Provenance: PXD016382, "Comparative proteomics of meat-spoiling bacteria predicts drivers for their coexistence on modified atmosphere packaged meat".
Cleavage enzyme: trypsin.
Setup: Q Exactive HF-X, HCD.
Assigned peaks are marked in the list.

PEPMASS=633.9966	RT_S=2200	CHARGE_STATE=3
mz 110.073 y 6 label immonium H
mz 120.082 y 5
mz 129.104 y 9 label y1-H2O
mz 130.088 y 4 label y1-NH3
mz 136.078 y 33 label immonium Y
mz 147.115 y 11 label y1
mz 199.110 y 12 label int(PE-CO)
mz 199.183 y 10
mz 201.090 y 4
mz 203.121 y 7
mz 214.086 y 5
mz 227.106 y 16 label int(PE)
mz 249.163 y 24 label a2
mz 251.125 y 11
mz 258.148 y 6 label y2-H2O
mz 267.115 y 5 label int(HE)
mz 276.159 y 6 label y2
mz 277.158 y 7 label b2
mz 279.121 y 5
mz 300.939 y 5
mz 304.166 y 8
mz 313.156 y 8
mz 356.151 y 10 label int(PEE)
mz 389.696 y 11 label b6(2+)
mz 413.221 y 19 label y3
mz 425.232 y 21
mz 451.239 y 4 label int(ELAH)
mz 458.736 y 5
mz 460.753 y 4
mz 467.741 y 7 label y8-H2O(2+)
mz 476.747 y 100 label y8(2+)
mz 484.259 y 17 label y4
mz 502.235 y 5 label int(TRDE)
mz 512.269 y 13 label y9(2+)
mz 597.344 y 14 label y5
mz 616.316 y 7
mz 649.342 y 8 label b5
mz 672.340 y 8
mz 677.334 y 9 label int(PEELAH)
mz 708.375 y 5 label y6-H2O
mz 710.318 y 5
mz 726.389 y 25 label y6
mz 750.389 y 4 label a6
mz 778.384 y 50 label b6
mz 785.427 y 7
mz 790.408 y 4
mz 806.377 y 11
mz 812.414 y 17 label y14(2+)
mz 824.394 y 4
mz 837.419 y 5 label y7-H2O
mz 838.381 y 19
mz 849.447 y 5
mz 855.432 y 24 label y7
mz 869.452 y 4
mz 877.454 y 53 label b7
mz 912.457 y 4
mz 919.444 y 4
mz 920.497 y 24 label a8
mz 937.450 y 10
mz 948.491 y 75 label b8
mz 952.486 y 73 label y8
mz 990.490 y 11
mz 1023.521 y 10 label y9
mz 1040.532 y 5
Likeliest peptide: YITRDEVAPEELAHEK [0.99]
Chemical formula: C83H130N22O29; Theoretical neutral mass: 1898.9374 Da; Intensity explained: 78%; Bond coverage: 12 of 15; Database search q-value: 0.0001; From protein: Elongation factor Ts (tsf, A0A1D2K631); Position in protein: 192-207; Species: Brochothrix thermosphacta; Measured neutral mass: 1898.968 Da; Residues the ladder does not order: Y1-I2, T3-D5